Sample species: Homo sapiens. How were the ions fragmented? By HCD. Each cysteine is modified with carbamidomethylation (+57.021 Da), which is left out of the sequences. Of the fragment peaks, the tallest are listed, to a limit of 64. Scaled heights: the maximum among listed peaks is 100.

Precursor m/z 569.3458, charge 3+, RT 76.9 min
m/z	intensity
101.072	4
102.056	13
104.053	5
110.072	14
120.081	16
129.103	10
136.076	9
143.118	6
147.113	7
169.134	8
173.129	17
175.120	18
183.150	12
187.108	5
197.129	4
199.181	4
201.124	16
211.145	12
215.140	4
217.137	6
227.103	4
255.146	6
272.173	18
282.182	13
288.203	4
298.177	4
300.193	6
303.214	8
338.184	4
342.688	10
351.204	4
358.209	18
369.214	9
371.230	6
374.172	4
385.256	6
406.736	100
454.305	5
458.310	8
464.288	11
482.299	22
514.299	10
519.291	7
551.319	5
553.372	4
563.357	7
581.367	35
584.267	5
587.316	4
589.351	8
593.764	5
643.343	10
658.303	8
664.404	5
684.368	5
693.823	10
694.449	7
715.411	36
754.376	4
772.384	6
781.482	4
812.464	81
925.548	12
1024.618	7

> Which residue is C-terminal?
Lysine (K)

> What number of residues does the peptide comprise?
It contains 16 residues.

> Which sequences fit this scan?
1. LSPLASLVIPPVTDRK - 98%

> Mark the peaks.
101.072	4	?
102.056	13	?
104.053	5	?
110.072	14	?
120.081	16	?
129.103	10	y1-H2O+
136.076	9	?
143.118	6	?
147.113	7	y1+
169.134	8	int. PV-CO
173.129	17	a2+
175.120	18	?
183.150	12	int. PL-CO
187.108	5	?
197.129	4	int. PV
199.181	4	?
201.124	16	b2+
211.145	12	int. PL
215.140	4	?
217.137	6	?
227.103	4	?
255.146	6	?
272.173	18	?
282.182	13	int. PLA
288.203	4	?
298.177	4	b3+
300.193	6	int. SLV
303.214	8	y2+
338.184	4	?
342.688	10	?
351.204	4	?
358.209	18	y6++
369.214	9	int. SPLA
371.230	6	int. ASLV
374.172	4	?
385.256	6	?
406.736	100	y7++
454.305	5	a5+
458.310	8	?
464.288	11	b5-H2O+
482.299	22	b5+
514.299	10	?
519.291	7	y4+
551.319	5	b6-H2O+
553.372	4	?
563.357	7	?
581.367	35	int. PLASLV
584.267	5	?
587.316	4	?
589.351	8	?
593.764	5	?
643.343	10	?
658.303	8	?
664.404	5	b7-H2O+
684.368	5	?
693.823	10	?
694.449	7	?
715.411	36	y6+
754.376	4	?
772.384	6	?
781.482	4	b8+
812.464	81	y7+
925.548	12	y8+
1024.618	7	y9+

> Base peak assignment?
The ion y7++ accounts for m/z 406.736: the last 7 residues (PPVTDRK), charge 2+.